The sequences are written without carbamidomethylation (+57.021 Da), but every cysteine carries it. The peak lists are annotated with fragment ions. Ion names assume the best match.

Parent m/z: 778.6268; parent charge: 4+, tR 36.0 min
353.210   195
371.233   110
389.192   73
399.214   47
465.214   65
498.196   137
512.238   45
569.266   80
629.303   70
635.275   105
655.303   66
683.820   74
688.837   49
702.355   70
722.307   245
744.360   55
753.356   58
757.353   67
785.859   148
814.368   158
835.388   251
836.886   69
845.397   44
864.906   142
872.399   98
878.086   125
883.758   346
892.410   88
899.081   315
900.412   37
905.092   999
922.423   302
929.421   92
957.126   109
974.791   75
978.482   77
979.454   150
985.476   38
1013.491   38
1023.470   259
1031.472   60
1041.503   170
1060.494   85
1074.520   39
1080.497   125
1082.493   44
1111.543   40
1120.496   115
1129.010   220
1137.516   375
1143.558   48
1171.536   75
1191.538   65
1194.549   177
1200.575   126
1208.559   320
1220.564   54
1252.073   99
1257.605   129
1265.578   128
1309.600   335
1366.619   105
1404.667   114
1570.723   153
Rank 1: none found

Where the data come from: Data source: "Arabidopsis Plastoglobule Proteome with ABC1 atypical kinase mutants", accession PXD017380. Organism: Arabidopsis thaliana. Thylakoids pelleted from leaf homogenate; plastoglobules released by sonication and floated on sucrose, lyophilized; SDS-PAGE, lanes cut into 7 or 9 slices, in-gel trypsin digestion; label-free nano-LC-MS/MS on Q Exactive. Enzyme used for proteolysis: trypsin. What were the spectra measured on? Q Exactive.